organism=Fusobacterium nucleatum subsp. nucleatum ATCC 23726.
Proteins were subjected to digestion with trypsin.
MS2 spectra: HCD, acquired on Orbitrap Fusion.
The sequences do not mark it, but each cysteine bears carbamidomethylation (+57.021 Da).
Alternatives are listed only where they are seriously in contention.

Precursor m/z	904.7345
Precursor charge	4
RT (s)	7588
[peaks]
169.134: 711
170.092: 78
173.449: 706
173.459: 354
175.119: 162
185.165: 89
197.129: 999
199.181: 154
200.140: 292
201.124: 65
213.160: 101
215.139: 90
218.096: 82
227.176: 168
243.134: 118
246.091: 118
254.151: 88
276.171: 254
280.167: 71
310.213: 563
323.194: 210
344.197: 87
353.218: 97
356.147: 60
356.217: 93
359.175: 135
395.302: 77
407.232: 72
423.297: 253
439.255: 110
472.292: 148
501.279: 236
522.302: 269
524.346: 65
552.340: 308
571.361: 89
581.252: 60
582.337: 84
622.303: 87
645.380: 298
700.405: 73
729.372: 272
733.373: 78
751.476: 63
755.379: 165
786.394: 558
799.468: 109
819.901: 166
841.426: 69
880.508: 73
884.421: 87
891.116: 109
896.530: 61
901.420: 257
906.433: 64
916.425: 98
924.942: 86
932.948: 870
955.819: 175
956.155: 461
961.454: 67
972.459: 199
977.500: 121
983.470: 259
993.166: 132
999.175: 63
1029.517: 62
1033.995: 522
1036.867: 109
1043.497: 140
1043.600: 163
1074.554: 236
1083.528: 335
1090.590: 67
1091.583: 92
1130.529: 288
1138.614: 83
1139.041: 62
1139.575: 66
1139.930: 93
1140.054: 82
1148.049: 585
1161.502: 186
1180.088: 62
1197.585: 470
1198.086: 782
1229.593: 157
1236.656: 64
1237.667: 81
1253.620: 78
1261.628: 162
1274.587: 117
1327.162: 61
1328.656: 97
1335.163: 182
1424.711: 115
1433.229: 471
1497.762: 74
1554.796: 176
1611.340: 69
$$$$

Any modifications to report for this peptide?
No modifications to list.

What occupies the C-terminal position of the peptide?
R = arginine.

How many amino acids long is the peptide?
32 residues.

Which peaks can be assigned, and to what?
932.948 -> y(16)(2+), 1198.086 -> y(21)(2+) M+1, 1148.049 -> y(20)(2+), 310.213 -> int(PVI), 1033.995 -> y(18)(2+), 1433.229 -> y(25)(2+), 1197.585 -> y(21)(2+), 956.155 -> y(25)(3+) M+1, 1083.528 -> y(19)(2+), 552.340 -> int(PVILE), 645.380 -> y(5), 200.140 -> b(2), 522.302 -> y(9)(2+), 983.470 -> y(17)(2+), 423.297 -> int(PVIL), 323.194 -> y(5)(2+), 1335.163 -> y(23)(2+), 955.819 -> y(25)(3+), 819.901 -> y(14)(2+), 755.379 -> y(13)(2+), 1043.600 -> y(9), 175.119 -> y(1), 1261.628 -> y(22)(2+), 472.292 -> int(PVFK), 1424.711 -> y(25)-NH3(2+), 439.255 -> int(LEPV), 356.217 -> int(ILE), 571.361 -> int(PVFKV), 344.197 -> int(PVF), 884.421 -> y(15)(2+), 622.303 -> y(16)(3+), 1497.762 -> y(26)(2+), 700.405 -> int(PVFKVE), 280.167 -> b(3)-NH3, 841.426 -> y(22)(3+), 751.476 -> b(7), 1139.041 -> y(20)-H2O(2+), 356.147 -> int(PEE)

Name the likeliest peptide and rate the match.
1. AKPVILEPVFKVEVTTPEEYMGDIIGDLNSRR (firm, 99%)

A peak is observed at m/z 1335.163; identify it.
Peak at m/z 1335.163, assigned y(23)(2+): the last 23 residues (FKVEVTTPEEYMGDIIGDLNSRR), charge 2+.

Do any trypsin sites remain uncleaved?
The chain stayed uncut after K11 and R31, which makes 2.